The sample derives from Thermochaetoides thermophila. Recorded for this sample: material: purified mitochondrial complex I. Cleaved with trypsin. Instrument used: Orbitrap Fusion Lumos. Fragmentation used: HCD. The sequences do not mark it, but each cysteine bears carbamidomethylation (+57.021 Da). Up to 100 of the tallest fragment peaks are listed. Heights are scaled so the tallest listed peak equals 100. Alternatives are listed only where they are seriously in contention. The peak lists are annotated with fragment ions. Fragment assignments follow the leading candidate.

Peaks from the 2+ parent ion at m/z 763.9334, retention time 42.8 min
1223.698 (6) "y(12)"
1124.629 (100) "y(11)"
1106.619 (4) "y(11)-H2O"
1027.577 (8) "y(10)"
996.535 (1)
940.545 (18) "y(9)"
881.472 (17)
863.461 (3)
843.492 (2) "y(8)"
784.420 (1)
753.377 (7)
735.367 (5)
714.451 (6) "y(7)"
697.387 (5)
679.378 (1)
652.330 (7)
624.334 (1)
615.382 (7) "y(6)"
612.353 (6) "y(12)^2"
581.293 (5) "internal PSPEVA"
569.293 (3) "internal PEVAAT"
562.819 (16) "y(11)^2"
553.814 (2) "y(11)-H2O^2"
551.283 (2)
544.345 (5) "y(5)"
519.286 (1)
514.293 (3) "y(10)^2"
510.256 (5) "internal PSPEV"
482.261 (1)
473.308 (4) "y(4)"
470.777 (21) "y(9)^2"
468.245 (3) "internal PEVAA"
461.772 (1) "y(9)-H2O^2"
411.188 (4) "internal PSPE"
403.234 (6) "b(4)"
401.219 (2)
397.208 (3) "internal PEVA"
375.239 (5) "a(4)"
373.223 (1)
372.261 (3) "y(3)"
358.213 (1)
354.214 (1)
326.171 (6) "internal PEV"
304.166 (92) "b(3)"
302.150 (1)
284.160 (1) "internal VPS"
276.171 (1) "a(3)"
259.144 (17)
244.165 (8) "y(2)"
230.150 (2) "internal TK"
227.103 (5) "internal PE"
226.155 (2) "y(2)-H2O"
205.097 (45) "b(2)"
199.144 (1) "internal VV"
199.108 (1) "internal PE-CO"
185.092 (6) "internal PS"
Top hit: GFVVPSPEVAATKPK
Posterior probability: 99%
Elemental formula: C71H115N17O20; Error: +1.2 ppm; Share of listed intensity explained: 85%; Bonds covered: 12 of 14; Protein match: NADH-ubiquinone oxidoreductase 78 kDa subunit, mitochondrial (CTHT_0005960, G0RYA1); Neutral mass: 1525.852 Da